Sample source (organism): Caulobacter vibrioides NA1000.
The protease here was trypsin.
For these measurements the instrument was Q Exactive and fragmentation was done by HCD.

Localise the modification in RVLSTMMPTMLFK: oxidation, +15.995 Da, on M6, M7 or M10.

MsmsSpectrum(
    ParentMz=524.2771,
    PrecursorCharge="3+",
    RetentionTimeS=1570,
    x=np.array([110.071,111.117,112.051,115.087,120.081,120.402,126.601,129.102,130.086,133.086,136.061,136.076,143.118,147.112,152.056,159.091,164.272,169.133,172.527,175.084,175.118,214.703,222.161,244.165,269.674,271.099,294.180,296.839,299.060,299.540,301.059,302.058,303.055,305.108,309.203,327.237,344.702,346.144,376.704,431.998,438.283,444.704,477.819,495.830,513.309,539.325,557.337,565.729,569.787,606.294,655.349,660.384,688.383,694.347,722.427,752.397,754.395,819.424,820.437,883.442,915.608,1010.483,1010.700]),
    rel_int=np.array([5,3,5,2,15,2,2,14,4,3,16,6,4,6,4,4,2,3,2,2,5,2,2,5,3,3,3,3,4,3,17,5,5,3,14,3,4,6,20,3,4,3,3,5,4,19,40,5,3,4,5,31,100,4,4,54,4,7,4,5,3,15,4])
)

Take y6^2 at 376.704, y6 at 752.397 and b7 at 819.424: this evidence fits M10 and not M7. The observation of y6^2 at 376.704, b6 at 688.383 and y6 at 752.397 is consistent with M10 and inconsistent with M6. RVLSTMMPTM[Oxidation]LFK, with M10 as the site.

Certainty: very strong, 99%
Labelled peaks: b2-17^2 at 120.081, y1-18 at 129.102, y1-17 at 130.086, y1 at 147.112, y2 at 294.180, y6-64^2 at 344.702, internal PTM[Oxidation] at 346.144, y6^2 at 376.704, b4-18 at 438.283, b5-18 at 539.325, b5 at 557.337, internal PTM[Oxidation]LF at 606.294, y5 at 655.349, a6 at 660.384, b6 at 688.383, y6 at 752.397, b7 at 819.424, y7 at 883.442